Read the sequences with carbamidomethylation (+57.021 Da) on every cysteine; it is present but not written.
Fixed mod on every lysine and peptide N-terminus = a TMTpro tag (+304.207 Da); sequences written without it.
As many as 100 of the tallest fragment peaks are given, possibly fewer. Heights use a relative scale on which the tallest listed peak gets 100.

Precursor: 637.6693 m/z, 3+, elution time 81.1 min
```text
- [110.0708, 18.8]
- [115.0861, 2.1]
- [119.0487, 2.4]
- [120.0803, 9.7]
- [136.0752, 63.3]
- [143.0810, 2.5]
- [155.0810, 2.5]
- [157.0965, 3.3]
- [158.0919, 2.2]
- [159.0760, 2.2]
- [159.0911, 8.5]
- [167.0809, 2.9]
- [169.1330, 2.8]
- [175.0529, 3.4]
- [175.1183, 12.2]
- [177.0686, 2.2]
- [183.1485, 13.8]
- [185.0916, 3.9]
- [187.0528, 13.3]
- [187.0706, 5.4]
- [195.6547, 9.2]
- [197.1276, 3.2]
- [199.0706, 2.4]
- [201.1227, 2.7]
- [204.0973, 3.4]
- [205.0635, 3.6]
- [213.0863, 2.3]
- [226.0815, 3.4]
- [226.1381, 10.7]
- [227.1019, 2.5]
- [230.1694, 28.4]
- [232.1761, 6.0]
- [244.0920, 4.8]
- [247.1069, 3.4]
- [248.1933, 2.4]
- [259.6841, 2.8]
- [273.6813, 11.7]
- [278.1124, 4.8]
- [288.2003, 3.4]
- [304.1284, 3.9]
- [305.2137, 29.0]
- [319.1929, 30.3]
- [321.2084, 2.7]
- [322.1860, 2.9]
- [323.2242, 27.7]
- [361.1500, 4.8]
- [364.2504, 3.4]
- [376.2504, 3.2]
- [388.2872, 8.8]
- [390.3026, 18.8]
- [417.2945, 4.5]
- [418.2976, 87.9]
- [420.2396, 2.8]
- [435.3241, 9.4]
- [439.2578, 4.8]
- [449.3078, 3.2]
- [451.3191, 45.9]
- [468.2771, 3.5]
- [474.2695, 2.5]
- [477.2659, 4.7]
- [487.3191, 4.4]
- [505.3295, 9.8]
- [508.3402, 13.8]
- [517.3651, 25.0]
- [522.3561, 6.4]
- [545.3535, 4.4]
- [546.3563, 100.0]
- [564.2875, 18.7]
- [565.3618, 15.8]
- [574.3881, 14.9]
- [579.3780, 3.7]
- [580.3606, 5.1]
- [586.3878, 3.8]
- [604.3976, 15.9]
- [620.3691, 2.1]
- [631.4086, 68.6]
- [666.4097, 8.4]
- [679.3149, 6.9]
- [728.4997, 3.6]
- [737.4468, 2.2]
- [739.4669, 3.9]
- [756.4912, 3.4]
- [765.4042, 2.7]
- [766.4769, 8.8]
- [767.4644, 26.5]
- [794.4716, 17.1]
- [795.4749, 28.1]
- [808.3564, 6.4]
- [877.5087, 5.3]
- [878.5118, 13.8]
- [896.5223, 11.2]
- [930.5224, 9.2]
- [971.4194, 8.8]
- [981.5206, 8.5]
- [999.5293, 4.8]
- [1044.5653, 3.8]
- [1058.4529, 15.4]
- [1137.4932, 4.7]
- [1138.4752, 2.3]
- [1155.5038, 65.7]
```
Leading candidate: IQPLPSYEDQNFR (confident)
PTMs: only the fixed ones | Chemical formula: C80[13C]7H132N20[15N]2O26 | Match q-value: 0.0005 | Protein match: Hydroxylysine kinase (Hykk, Q5U5V2) | Location: 37-49 | Protein's organism: Mus musculus
What each peak is: 120.0803 = F immonium; 136.0752 = Y immonium; 158.0919 = y1-NH3; 175.1183 = y1; 305.2137 = whole tag; 322.1860 = y2; 390.3026 = a1; 418.2976 = b1; 546.3563 = b2; 564.2875 = y4; 679.3149 = y5; 728.4997 = a4; 739.4669 = b4-NH3; 756.4912 = b4; 808.3564 = y6; 971.4194 = y7; 1058.4529 = y8; 1137.4932 = y9-H2O; 1138.4752 = y9-NH3; 1155.5038 = y9

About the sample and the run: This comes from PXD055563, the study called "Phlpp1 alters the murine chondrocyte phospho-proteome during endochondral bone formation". The origin of the sample is Mus musculus. Sample conditions: material: chondrocytes; extract: total protein (unenriched); fraction: 03. The digestion used trypsin. Run on Orbitrap Fusion Lumos.